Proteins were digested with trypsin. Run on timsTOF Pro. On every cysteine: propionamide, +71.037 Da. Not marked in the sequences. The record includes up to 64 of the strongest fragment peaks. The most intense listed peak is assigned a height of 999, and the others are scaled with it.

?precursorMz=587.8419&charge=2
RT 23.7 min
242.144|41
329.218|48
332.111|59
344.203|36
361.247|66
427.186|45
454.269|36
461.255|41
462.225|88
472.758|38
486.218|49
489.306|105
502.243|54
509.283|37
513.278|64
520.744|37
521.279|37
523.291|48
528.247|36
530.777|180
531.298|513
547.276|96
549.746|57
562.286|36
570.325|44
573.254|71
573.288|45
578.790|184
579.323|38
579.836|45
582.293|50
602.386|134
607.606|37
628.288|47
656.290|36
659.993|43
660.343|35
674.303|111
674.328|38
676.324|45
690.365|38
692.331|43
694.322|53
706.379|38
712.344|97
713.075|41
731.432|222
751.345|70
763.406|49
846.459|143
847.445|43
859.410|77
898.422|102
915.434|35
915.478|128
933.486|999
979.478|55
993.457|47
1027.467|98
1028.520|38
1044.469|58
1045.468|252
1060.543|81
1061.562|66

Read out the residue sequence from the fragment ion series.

The precursor is at m/z 587.8419, its charge is 2+, and its neutral mass is 1173.669 Da.

y-ion series, C-terminus onward, starting at 19.018 (water plus a proton):
y? 361.247: +342.229 = a gap, not read here
y? 489.306: +128.059 = Q
y? 602.386: +113.080 = L/I
y? 731.432: +129.046 = E
y? 846.459: +115.027 = D
y? 933.486: +87.027 = S
From: last y ion; to: whole peptide (MH+); difference: 241.19 = a gap that fits K + L/I (order open)

From the N-terminus, the b series, with one proton (1.007) as its origin:
b? 329.218: +328.211 = a gap, not read here
b? 573.288: +244.070 = a gap that fits D + E, or M(+15.99) + P (order open)
b? 915.478: +342.190 = a gap that fits R + W (order open)
The last b ion falls 241.19 short of MH+ minus water, which corresponds to a gap that fits K + L/I (order open)

Across the two ladders, b 915.478 to the complement of y 361.247: 101.04 = T

What the steps support is (241.19 Da)SDELQT(241.19 Da); they leave the rest open. L stands for leucine or isoleucine, which have the same mass.

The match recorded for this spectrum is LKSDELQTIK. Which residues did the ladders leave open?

Gap 241.19 -> LK (241.179)
Gap 241.19 -> IK (241.179)
Its calculated mass is 1173.661 Da, and the precursor gives 1173.669.

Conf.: very strong, 99%
Fragment matches:
933.486	y8
531.298	y9(2+)
731.432	y6
846.459	y7
602.386	y5
915.478	b8
489.306	y4
361.247	y3
332.111	internal SDE
486.218	internal DELQ
329.218	b3
573.288	b5
579.323	prec-NH3(2+)